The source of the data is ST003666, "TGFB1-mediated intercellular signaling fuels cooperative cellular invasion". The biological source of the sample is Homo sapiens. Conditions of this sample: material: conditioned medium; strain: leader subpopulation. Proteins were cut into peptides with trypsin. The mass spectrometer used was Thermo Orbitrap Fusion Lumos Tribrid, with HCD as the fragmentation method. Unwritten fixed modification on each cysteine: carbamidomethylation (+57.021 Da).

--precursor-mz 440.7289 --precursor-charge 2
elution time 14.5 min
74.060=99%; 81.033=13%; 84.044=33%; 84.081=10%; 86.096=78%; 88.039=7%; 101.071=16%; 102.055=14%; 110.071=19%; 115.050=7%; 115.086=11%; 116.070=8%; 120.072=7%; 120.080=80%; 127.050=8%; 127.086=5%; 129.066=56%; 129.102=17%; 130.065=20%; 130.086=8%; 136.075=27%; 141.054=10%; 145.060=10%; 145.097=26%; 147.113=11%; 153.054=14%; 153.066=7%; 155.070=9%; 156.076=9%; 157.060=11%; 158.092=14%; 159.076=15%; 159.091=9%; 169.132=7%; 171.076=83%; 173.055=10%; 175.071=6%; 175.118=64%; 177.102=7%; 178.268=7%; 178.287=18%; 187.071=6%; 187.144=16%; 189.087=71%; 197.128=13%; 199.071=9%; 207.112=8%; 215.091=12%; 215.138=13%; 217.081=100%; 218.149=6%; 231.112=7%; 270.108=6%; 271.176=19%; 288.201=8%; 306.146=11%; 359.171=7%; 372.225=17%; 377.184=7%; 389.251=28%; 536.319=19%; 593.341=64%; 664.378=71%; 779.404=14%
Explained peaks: 74.060 [a1]; 86.096 [imm. L/I]; 88.039 [imm. D]; 101.071 [int AG-28]; 120.080 [imm. F]; 129.066 [int AG]; 158.092 [y1-17]; 159.076 [int DA-28]; 175.118 [y1]; 187.071 [int DA]; 187.144 [int TL-28]; 189.087 [a2]; 197.128 [int TL-18]; 199.071 [b2-18]; 215.138 [int TL]; 217.081 [b2]; 270.108 [b3-18]; 271.176 [y2-17]; 288.201 [y2]; 306.146 [int GFT]; 372.225 [y3-17]; 377.184 [int AGFT]; 389.251 [y3]; 536.319 [y4]; 593.341 [y5]; 664.378 [y6]; 779.404 [y7]
Ranked matches:
- TDAGFTLR | 99%
Modified residues: none | Molecular formula: C38H61N11O13 | Calculated mass: 879.4450 Da | Mass error: -2.0 ppm | Matched intensity: 65% | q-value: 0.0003 | Protein: Vinculin (VCL, P18206) | Protein positions: 1118-1125 | Species: Homo sapiens